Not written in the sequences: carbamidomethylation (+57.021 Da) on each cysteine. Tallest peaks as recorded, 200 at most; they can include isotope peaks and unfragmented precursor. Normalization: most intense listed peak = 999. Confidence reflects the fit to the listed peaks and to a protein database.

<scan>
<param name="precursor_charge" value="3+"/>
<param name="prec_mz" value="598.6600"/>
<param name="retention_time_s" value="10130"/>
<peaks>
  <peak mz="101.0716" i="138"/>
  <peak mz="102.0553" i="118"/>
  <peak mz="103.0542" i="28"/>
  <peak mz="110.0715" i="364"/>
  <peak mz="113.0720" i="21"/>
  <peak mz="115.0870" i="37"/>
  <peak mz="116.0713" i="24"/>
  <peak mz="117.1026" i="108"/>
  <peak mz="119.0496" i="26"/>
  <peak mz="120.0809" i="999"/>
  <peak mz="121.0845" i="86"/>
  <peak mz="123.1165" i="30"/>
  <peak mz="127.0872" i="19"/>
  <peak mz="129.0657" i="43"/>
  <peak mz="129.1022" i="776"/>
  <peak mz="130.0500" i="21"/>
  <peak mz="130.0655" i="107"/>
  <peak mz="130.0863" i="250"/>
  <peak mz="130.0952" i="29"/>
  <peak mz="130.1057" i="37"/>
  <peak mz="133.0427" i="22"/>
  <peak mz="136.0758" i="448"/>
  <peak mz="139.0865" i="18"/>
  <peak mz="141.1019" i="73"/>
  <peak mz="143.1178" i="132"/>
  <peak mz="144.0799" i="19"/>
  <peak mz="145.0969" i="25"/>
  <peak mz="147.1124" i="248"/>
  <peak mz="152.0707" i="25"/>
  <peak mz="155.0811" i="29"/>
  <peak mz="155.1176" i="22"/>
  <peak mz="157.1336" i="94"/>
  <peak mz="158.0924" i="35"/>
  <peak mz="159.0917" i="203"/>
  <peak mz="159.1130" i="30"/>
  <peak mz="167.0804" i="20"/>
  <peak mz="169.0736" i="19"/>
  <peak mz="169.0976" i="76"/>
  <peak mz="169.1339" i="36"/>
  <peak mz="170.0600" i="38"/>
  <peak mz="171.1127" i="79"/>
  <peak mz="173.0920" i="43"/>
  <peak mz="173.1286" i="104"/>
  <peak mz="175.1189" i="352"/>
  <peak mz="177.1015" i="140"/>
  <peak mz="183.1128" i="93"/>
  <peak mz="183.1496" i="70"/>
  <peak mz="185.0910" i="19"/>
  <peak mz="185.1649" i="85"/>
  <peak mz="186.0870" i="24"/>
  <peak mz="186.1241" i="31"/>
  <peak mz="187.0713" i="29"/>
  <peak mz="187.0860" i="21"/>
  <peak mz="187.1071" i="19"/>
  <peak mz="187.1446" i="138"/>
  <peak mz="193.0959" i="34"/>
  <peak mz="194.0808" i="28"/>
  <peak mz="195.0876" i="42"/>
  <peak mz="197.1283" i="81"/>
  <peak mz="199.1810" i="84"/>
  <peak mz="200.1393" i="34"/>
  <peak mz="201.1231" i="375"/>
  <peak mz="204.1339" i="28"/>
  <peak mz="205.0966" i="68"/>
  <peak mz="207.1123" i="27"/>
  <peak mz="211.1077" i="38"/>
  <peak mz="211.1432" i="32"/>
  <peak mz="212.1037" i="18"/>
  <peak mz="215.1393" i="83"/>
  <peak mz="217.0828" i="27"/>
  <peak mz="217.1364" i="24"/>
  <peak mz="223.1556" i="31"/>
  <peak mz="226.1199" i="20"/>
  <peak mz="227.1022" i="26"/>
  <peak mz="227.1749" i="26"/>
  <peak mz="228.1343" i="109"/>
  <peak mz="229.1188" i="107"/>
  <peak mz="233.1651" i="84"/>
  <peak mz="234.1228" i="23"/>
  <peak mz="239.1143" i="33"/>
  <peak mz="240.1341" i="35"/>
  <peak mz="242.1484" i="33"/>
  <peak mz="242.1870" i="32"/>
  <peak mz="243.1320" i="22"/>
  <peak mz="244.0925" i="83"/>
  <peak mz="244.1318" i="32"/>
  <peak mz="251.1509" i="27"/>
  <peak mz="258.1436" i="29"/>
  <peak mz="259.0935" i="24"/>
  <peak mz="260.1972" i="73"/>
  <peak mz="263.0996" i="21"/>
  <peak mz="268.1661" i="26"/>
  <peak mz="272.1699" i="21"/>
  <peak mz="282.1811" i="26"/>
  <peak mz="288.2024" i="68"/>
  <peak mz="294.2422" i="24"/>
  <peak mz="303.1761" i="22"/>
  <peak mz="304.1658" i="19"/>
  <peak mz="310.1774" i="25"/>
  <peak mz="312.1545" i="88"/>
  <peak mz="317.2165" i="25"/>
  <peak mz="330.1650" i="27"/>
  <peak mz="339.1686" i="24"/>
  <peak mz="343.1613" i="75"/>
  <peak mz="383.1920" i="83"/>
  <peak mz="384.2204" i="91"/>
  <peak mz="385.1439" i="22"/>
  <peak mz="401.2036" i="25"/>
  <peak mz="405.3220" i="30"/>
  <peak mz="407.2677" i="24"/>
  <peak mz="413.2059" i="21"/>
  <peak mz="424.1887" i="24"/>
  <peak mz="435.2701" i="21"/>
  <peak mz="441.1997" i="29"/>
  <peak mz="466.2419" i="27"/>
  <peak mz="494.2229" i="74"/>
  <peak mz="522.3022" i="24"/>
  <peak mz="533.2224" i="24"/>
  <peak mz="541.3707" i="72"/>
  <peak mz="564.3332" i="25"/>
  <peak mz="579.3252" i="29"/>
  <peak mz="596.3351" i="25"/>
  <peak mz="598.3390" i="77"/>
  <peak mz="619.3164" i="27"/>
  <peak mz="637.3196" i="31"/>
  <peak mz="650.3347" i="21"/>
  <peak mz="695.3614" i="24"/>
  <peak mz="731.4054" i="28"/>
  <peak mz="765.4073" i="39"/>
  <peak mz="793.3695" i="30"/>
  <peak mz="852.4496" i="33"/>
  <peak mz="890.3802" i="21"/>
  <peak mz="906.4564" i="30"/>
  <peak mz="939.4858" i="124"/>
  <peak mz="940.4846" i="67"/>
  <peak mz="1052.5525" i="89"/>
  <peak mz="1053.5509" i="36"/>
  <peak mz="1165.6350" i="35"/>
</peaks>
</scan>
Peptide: VQDLTALLSSKDDFIK via the M+1 peak
Estimated confidence: 0.90
Modifications: none
Calculated monoisotopic mass: 1791.9618 Da
Matched intensity: 36%
Backbone bonds with an ion: 12 of 15
Protein match: Caspase recruitment domain-containing protein 9 (CARD9, Q9H257)
Taxon: Homo sapiens
Measured neutral mass: 1792.958 Da (M+1 peak)
Interpreted peaks: 101.07 (imm Q), 120.08 (imm F), 121.08 (imm F M+1), 129.10 (y1-H2O), 130.09 (y1-NH3), 147.11 (y1), 200.14 (a2), 204.13 (y3++), 211.11 (b2-NH3), 228.13 (b2), 242.19 (y2-H2O), 260.20 (y2), 312.15 (DLT-H2O internal), 330.17 (DLT internal), 343.16 (b3), 401.20 (DLTA internal), 407.27 (y3), 522.30 (y4), 619.32 (y5-H2O), 637.32 (y5), 765.41 (y6), 852.45 (y7), 939.49 (y8), 940.48 (y8 M+1), 1052.55 (y9), 1053.55 (y9 M+1), 1165.64 (y10)

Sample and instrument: The sample comes from Homo sapiens. Sample conditions: material: fibroblast cells; treatment: interleukin 1-beta; extract: nuclear protein fraction; method: data-dependent LC-MS/MS, Q Exactive, label-free. Proteins were cut into peptides with trypsin. Note that fragmentation was by HCD.